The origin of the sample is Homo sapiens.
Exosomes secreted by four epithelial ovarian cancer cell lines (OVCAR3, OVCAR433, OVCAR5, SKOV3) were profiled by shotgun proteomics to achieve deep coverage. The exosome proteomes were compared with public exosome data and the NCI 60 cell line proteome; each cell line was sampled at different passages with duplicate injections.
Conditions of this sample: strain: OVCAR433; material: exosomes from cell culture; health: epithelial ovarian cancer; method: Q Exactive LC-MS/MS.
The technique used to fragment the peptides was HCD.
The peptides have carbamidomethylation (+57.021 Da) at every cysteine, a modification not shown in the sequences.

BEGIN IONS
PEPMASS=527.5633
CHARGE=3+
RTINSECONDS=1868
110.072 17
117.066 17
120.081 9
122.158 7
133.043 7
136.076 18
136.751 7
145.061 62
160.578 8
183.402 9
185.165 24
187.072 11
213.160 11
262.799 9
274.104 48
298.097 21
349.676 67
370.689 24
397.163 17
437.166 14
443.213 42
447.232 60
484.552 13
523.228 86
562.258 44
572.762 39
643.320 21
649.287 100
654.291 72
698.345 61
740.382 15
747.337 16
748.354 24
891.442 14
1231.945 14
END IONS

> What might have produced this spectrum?
1. SGEYVCHVSN(deam)GAGSR 0.99

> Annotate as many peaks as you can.
y7 at 649.287, y10²⁺ at 523.228, y12²⁺ at 654.291, b2 at 145.061, y5 at 447.232, b3 at 274.104, y6 at 562.258, y9²⁺ at 443.213, y11²⁺ at 572.762, y8 at 748.354, int CH at 298.097, imm(Y) at 136.076, a2 at 117.066, int VCH at 397.163, imm(H) at 110.072, b4 at 437.166, int GE at 187.072, imm(C(cam)) at 133.043